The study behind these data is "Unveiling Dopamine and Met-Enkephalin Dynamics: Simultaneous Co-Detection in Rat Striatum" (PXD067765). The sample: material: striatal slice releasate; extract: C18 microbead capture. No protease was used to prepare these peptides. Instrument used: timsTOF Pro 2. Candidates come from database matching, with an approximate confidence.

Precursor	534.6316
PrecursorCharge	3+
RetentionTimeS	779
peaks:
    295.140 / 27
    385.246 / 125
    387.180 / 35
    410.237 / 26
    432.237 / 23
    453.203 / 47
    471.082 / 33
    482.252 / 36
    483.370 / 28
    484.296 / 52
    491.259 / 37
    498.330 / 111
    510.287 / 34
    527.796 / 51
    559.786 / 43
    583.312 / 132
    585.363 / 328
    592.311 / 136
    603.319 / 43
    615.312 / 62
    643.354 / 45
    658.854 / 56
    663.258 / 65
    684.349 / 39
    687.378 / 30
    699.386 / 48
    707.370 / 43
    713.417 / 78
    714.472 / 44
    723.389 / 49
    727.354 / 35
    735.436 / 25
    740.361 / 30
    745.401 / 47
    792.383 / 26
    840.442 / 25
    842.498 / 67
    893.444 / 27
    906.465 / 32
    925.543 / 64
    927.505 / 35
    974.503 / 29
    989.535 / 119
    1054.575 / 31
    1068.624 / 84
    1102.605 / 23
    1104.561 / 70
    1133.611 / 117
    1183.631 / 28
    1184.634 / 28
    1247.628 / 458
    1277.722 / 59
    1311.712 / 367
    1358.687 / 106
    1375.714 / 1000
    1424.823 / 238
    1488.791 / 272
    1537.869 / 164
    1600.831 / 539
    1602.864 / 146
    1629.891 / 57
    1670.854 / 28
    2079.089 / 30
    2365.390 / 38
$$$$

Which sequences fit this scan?
ILKEEM(+15.99)EKSLPIR - high

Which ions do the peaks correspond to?
y3 (385.25); int KEE (387.18); b4 (484.30); y4 (498.33); y9-64^2 (527.80); y9^2 (559.79); y5 (585.36); y10-18^2 (615.31); y7 (842.50); y8-64 (925.54); y8 (989.54); y9-64 (1054.58); b9 (1104.56); y10-64 (1183.63); y10-64 13C (1184.63); y10 (1247.63); y11-64 (1311.71); y11-17 (1358.69); y11 (1375.71); y12 (1488.79)